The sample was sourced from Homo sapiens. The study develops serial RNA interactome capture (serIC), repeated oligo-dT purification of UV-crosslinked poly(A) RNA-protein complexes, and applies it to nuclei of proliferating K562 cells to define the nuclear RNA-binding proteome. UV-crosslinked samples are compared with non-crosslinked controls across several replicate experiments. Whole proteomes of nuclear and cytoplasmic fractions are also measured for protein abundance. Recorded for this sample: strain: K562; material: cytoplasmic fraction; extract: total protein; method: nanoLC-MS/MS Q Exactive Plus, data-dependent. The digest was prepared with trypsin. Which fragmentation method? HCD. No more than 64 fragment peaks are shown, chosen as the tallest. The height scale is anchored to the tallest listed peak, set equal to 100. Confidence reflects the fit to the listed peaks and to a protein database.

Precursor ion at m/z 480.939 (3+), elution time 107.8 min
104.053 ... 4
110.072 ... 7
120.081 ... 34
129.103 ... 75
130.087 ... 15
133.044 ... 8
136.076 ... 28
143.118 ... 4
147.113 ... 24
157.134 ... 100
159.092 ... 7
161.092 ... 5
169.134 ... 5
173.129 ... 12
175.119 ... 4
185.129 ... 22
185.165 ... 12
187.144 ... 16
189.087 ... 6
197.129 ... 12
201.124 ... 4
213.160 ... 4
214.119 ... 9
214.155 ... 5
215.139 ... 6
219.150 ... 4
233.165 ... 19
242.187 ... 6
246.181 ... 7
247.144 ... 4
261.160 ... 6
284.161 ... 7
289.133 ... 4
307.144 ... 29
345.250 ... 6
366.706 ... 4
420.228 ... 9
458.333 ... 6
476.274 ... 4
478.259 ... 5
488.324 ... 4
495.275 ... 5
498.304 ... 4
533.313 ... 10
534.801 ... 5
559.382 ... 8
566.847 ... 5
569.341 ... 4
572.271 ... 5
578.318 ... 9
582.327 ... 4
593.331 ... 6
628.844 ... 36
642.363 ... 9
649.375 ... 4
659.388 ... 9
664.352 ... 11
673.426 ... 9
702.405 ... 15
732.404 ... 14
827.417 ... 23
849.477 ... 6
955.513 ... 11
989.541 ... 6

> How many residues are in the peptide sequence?
It has 12 residues.

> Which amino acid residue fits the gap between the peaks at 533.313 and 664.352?
Difference 131.039, in line with methionine (M) (residue mass 131.040).

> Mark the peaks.
104.053 [Imm-M], 129.103 [y1-H2O], 130.087 [y1-NH3], 133.044 [Imm-C(cam)], 136.076 [Imm-Y], 147.113 [y1], 157.134 [a2], 161.092 [internal-TS-CO], 173.129 [internal-SL-CO], 185.129 [b2], 187.144 [internal-IT-CO], 189.087 [internal-TS], 197.129 [internal-IT-H2O], 201.124 [internal-SL], 215.139 [internal-IT], 242.187 [internal-LK], 289.133 [y2-H2O], 307.144 [y2], 420.228 [y3], 478.259 [y7²⁺], 533.313 [y4], 534.801 [y8²⁺], 578.318 [y9²⁺], 628.844 [y10²⁺], 664.352 [y5], 827.417 [y6], 955.513 [y7]

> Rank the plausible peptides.
AITSLKYMLLC(cam)K
Reliability: secure

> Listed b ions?
b2.

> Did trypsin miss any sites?
1, located after K6.